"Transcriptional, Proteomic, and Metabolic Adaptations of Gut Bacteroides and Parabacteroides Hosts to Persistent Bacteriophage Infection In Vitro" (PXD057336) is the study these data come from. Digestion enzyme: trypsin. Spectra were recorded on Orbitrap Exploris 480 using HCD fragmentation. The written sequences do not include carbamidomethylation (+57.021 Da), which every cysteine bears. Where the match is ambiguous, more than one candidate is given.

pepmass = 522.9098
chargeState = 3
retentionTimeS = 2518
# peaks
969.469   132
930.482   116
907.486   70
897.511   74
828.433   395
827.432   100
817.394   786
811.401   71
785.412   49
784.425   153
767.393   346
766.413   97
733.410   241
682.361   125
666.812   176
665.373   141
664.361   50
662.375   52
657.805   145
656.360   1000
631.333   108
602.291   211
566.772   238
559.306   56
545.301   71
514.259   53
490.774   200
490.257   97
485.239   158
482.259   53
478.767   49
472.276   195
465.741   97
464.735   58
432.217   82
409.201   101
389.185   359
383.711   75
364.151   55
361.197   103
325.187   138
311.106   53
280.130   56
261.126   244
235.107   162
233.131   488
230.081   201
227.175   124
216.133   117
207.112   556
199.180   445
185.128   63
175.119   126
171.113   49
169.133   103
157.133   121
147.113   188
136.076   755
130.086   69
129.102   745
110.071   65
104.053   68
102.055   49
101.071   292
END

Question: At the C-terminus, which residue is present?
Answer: Arginine (R)

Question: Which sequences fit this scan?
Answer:
1) AYEAYGTEHIQER - almost certain

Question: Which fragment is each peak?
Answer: 175.119 -> y1+, 432.217 -> y3+, 545.301 -> y4+, 682.361 -> y5+, 811.401 -> y6+, 969.469 -> y8+, 485.239 -> y8++, 566.772 -> y9++, 602.291 -> y10++, 666.812 -> y11++, 235.107 -> b2+, 364.151 -> b3+, 664.361 -> y5-H2O+, 657.805 -> y11-H2O++, 207.112 -> a2+, 101.071 -> Q immonium, 102.055 -> E immonium, 110.071 -> H immonium, 136.076 -> Y immonium
Likely co-fragmented peptide: M[Oxidation]LQPSPVEK, charge 2, m/z 522.77; its peaks: 147.113 -> y1+, 261.126 -> b2+, 389.185 -> b3+, 472.276 -> y4+, 559.306 -> y5+, 656.360 -> y6+